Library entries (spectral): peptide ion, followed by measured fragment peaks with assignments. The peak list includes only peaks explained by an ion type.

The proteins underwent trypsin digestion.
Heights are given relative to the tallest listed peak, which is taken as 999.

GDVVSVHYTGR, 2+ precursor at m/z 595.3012
(110.071, 180) (immonium H), (136.073, 82) (immonium Y), (175.118, 90) (y1), (244.130, 132) (a3), (272.125, 335) (b3), (314.168, 119) (int(DVV)), (333.188, 52) (y3), (440.216, 68) (b5-H2O), (458.223, 42) (b5), (496.253, 201) (y4),
(633.310, 621) (y5), (694.348, 37) (b7), (732.379, 246) (y6), (819.412, 999) (y7), (918.481, 513) (y8), (1017.552, 106) (y9)
Posterior probability: 0.99

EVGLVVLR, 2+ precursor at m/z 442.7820
(175.119, 102) (y1), (185.166, 28) (int(LV-CO)), (199.145, 21) (int(VV)), (201.123, 917) (a2), (213.160, 30) (int(LV)), (229.118, 116) (b2), (286.140, 121) (b3), (288.206, 35) (y2), (486.340, 228) (y4), (656.445, 999) (y6)
Posterior probability: 0.95

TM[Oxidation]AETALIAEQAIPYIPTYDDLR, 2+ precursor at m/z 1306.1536
(175.117, 19) (y1), (249.092, 29) (b2), (288.203, 129) (y2), (320.128, 23) (b3), (348.123, 13) (int(M[Oxidation]AE)), (403.226, 44) (y3), (431.161, 13) (b4-H2O), (449.171, 42) (b4), (518.255, 13) (y4), (532.207, 18) (b5-H2O),
(550.218, 15) (b5), (603.245, 63) (b6-H2O), (621.255, 72) (b6), (670.337, 26) (b7-CH4SO), (706.343, 26) (a7), (716.329, 98) (b7-H2O), (734.339, 124) (b7), (783.424, 22) (b8-CH4SO), (829.414, 54) (b8-H2O), (847.424, 89) (b8),
(862.399, 25) (y7-NH3), (879.421, 456) (y7), (900.452, 28) (b9-H2O), (918.461, 48) (b9), (992.505, 52) (y8), (1029.496, 17) (b10-H2O), (1047.505, 31) (b10), (1175.563, 27) (b11), (1228.588, 29) (b12-H2O), (1246.598, 83) (b12),
(1252.621, 999) (y10), (1365.705, 128) (y11), (1436.743, 87) (y12), (1547.777, 20) (y13-NH3), (1564.805, 48) (y13), (1693.842, 45) (y14), (1764.880, 94) (y15), (1877.965, 28) (y16)
Posterior probability: 0.99